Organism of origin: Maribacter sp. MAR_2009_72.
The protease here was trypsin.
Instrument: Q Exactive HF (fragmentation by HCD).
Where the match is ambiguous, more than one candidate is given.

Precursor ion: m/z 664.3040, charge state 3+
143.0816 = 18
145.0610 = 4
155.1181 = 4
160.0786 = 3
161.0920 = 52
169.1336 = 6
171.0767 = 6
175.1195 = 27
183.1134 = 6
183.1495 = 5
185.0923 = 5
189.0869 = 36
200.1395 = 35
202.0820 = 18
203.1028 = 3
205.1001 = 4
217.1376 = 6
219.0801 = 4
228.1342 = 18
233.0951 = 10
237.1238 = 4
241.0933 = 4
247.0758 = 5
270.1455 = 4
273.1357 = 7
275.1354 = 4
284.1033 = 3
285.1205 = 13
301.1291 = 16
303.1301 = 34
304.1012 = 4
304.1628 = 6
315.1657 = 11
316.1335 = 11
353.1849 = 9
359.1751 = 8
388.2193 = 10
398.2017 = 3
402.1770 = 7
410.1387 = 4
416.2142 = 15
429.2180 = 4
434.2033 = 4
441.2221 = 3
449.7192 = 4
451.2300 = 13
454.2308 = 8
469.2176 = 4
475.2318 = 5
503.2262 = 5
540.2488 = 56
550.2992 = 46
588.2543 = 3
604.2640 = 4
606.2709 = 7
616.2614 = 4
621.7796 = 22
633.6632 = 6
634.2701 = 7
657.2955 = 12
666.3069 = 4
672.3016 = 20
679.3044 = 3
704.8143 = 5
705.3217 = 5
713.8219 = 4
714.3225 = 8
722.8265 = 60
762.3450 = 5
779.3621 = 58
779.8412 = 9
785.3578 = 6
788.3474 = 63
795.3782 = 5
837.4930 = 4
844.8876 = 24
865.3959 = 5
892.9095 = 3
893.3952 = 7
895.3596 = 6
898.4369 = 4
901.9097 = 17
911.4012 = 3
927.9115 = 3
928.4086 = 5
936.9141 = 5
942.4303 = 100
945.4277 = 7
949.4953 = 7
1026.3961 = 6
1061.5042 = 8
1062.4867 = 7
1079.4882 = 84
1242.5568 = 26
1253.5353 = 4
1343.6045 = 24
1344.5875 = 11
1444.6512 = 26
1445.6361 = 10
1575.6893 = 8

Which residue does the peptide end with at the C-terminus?
Arginine (R)

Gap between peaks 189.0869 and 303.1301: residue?
The match is asparagine (N): gap 114.0432, residue mass 114.0429.

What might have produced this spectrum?
TSNLMTTYHYNDVFER
Chance of being right: 0.99
Not ruled out: none close

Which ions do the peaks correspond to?
175.1195 y1; 304.1628 y2; 451.2300 y3; 550.2992 y4; 779.3621 y6; 942.4303 y7; 1079.4882 y8; 540.2488 y8^2; 1242.5568 y9; 621.7796 y9^2; 1343.6045 y10; 672.3016 y10^2; 1444.6512 y11; 722.8265 y11^2; 1575.6893 y12; 788.3474 y12^2; 844.8876 y13^2; 901.9097 y14^2; 945.4277 y15^2; 189.0869 b2; 303.1301 b3; 416.2142 b4; 434.2033 y3-17; 762.3450 y6-17; 713.8219 y11-18^2; 714.3225 y11-17^2; 779.8412 y12-17^2; 892.9095 y14-18^2; 893.3952 y14-17^2; 936.9141 y15-17^2; 171.0767 b2-18; 285.1205 b3-18; 398.2017 b4-18; 161.0920 a2; 275.1354 a3; 388.2193 a4; 185.0923 internal TT-18; 200.1395 internal NL-28; 202.0820 internal SN; 203.1028 internal TT; 205.1001 internal MT-28; 228.1342 internal NL; 233.0951 internal MT; 273.1357 internal YH-28; 301.1291 internal YH; 315.1657 internal SNL; 359.1751 internal NLM; 402.1770 internal TYH; 503.2262 internal TTYH
Looks chimeric with: YPIEEWGTDLQSEHER (3+), giving 441.2221 y3; 657.2955 y5; 785.3578 y6; 898.4369 y7